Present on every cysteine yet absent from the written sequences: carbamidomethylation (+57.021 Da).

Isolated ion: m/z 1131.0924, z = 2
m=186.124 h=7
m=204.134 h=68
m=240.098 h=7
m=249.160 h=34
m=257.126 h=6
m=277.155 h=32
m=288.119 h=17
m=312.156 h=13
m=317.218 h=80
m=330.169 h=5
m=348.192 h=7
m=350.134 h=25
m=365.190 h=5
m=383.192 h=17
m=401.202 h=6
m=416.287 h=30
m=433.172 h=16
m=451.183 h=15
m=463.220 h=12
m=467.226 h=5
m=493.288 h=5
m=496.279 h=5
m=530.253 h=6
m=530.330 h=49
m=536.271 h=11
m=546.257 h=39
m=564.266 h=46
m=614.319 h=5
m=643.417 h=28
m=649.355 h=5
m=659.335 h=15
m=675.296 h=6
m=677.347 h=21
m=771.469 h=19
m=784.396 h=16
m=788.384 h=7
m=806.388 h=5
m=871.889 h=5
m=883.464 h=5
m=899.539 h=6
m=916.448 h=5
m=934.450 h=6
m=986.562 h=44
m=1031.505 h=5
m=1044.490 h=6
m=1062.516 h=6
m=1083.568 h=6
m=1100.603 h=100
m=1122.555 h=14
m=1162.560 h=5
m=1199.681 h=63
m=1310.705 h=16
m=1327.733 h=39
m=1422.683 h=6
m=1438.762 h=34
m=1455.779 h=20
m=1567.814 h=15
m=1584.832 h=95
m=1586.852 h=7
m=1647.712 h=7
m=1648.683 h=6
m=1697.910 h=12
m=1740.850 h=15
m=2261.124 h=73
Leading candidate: IYADTIEQQVNSQQLNVLGK
Match confidence: high
Also possible: none found
Mods: none
Formula: C98H161N27O34
Calculated monoisotopic mass: 2260.1699 Da
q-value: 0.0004
Protein: Succinate dehydrogenase assembly factor 3, mitochondrial (acn9, A7S1H9)
Position in protein: 60-79
Fragment matches:
mz,ion
186.124,y(2)-H2O+
204.134,y(2)+
249.160,a(2)+
257.126,int(QQ)
277.155,b(2)+
288.119,int(ADT)
317.218,y(3)+
348.192,b(3)+
350.134,int(YAD)
401.202,int(ADTI)
416.287,y(4)+
451.183,int(YADT)
463.220,b(4)+
530.330,y(5)+
536.271,a(5)+
546.257,b(5)-H2O+
564.266,b(5)+
643.417,y(6)+
649.355,a(6)+
659.335,b(6)-H2O+
677.347,b(6)+
771.469,y(7)+
784.396,y(14)-NH3++
788.384,b(7)-H2O+
806.388,b(7)+
899.539,y(8)+
916.448,b(8)-H2O+
934.450,b(8)+
986.562,y(9)+
1044.490,b(9)-H2O+
1062.516,b(9)+
1083.568,y(10)-NH3+
1100.603,y(10)+
1199.681,y(11)+
1310.705,y(12)-NH3+
1327.733,y(12)+
1438.762,y(13)-NH3+
1455.779,y(13)+
1567.814,y(14)-NH3+
1584.832,y(14)+
1697.910,y(15)+

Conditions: The sample originates from Nematostella vectensis. The enzyme used for digestion was trypsin. Mass spectrometer: Q Exactive. Fragment m/z values are singly charged equivalents where a charge could be assigned, and as recorded otherwise.